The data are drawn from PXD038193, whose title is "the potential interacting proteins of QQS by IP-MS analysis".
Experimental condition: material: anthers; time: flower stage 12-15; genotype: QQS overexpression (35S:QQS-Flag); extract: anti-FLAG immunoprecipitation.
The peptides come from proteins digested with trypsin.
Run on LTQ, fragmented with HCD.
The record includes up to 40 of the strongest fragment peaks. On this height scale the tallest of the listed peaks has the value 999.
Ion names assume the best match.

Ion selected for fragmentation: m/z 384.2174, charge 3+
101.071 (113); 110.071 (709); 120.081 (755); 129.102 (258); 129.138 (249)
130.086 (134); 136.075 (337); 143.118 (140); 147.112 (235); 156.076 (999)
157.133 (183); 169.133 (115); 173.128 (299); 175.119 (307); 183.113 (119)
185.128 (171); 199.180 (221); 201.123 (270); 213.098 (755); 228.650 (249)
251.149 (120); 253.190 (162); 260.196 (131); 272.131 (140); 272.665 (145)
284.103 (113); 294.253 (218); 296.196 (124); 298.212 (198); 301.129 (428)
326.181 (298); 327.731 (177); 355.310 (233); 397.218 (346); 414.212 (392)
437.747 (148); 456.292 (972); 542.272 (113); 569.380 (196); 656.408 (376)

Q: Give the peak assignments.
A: imm. Q 101.071, imm. H 110.071, imm. Y 136.075, y1 156.076, y2 213.098, y3 326.181, y4 397.218, b3 414.212, y8(2+) 437.747, YHLQ internal 542.272

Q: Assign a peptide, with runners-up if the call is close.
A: LYHLQVALGH (confidence 99%)

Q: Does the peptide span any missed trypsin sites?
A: Missed sites: 0.

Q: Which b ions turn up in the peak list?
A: b3.